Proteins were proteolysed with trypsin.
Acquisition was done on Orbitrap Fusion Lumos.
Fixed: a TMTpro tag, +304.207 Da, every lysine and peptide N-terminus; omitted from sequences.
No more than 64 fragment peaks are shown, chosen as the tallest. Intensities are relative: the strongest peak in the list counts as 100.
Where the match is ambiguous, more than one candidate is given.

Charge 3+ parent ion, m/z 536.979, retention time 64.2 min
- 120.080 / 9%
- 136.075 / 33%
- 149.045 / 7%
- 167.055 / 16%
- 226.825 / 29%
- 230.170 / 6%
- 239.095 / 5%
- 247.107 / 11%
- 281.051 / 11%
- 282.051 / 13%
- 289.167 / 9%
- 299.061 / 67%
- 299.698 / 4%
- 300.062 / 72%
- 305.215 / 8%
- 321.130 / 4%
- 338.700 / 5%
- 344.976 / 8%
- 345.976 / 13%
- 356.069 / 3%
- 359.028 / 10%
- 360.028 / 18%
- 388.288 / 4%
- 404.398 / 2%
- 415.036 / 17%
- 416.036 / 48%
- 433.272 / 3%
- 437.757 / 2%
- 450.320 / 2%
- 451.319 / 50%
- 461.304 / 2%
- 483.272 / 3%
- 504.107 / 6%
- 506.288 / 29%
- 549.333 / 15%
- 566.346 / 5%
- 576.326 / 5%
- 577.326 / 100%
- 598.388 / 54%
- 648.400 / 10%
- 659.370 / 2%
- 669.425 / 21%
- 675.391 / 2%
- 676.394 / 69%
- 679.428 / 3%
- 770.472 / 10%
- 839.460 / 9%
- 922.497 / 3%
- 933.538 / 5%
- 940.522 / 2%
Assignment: SNAVYTAFK (almost certain)
Molecular formula: C62[13C]14H119N13[15N]4O20
Calculated monoisotopic mass: 1607.9168 Da
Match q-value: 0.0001
Fragment matches:
ion	m/z
y1	451.319
y2	598.388
y2++	299.698
y3	669.425
y4	770.472
y5	933.538
b2	506.288
b3	577.326
b4	676.394
b5	839.460
b4-NH3	659.370
b6-H2O	922.497
a3	549.333
a4	648.400
imm(F)	120.080
imm(Y)	136.075
cleaved tag	305.215